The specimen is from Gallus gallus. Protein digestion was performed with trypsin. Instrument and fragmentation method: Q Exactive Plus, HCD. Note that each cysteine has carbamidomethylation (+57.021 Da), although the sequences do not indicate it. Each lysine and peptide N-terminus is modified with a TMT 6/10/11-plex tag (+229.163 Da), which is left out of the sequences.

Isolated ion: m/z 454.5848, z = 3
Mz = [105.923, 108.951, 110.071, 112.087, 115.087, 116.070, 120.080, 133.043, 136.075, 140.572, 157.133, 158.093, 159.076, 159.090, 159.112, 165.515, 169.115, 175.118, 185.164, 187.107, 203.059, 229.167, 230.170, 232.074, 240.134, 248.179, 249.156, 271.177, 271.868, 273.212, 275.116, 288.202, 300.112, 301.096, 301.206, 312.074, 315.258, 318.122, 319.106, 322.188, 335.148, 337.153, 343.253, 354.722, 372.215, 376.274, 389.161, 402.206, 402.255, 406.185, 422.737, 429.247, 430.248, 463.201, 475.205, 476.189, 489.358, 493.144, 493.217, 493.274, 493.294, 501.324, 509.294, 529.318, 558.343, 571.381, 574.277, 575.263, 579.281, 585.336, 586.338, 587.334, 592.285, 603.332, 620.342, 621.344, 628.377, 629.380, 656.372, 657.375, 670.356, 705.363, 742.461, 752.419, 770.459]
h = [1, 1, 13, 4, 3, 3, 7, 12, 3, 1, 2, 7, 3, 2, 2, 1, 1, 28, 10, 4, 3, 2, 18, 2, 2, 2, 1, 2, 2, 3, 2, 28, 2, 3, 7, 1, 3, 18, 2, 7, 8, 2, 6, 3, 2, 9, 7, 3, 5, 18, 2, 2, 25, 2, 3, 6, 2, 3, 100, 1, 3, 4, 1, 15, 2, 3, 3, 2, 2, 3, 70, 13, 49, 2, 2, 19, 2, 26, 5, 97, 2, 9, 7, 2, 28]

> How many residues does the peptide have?
The peptide has 11 residues.

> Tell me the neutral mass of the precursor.
1360.733 Da = 3 × (m/z − 1.00728).

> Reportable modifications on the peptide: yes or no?
The answer is no.

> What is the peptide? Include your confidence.
AEVGALVSACR (confident)

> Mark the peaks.
- imm R-NH3, 112.09
- imm C(cam), 133.04
- y1-NH3, 158.09
- int(SA), 159.08
- int(VS-CO), 159.11
- y1, 175.12
- int(VS), 187.11
- cleaved tag, 230.17
- int(AC), 232.07
- a1, 273.21
- int(SAC-H2O), 301.10
- b1, 301.21
- y2-NH3, 318.12
- int(SAC), 319.11
- y2, 335.15
- y3-NH3, 389.16
- a2, 402.26
- y3, 406.19
- b2, 430.25
- y4-H2O, 475.21
- y4-NH3, 476.19
- y4, 493.22
- a3, 501.32
- b3, 529.32
- a4, 558.34
- y5-H2O, 574.28
- y5-NH3, 575.26
- b4, 586.34
- y5, 592.29
- a5, 629.38
- b5, 657.38
- y6, 705.36
- a6, 742.46
- b6, 770.46

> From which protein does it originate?
IMP4 homolog, U3 small nucleolar ribonucleoprotein (IMP4, A0A8V0ZXP0), residues 123 to 133.

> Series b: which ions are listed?
b1, b2, b3, b4, b5 and b6.

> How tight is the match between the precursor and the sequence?
The theoretical m/z is 454.5851, which gives an error of -0.7 ppm.

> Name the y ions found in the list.
y1, y2, y3, y4, y5 and y6.